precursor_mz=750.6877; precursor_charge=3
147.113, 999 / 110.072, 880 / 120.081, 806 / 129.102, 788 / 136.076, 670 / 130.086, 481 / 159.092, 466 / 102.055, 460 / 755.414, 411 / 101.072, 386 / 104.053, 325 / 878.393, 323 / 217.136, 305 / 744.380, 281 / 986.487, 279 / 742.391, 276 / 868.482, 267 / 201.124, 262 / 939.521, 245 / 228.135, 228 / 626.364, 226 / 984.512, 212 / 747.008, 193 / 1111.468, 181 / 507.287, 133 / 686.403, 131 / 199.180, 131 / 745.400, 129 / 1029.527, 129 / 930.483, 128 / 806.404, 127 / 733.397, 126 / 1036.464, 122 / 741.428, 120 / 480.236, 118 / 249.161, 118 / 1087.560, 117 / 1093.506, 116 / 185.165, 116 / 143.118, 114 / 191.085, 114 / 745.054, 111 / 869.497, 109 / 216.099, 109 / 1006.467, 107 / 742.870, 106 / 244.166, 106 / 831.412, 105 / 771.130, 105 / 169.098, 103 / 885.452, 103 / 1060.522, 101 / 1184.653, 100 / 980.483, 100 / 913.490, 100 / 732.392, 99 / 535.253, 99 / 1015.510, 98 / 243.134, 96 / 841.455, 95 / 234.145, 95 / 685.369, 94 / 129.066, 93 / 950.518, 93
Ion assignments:
ion	m/z
y1	147.11
y4	535.25
y7	878.39
y8	1006.47
b5	626.36
b6	755.41
b7	868.48
b8	939.52
y1-H2O	129.10
y1-NH3	130.09
a2	201.12
immonium Q	101.07
immonium E	102.06
immonium W	159.09
Matches: {"DLRQIELACDSQEDVDSWK": "90%"}
Modified residues: none
Calculated mass: 2249.0270 Da
Precursor mass error: +6.3 ppm
Explained intensity: 38%
Bonds covered: 8 of 18
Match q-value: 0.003
Source protein: Dynamin-2 (Dnm2, P39054)
Organism: Mus musculus
Observed mass: 2249.041 Da

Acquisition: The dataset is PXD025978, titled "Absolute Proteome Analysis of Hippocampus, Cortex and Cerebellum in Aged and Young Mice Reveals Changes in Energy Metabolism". The sample was sourced from Mus musculus. Conditions of this sample: strain: C57BL/10J; extract: SDS lysate, MED FASP LysC and trypsin digest. Digestion of the proteins employed trypsin. Instrument: Q Exactive HF; fragmentation: HCD.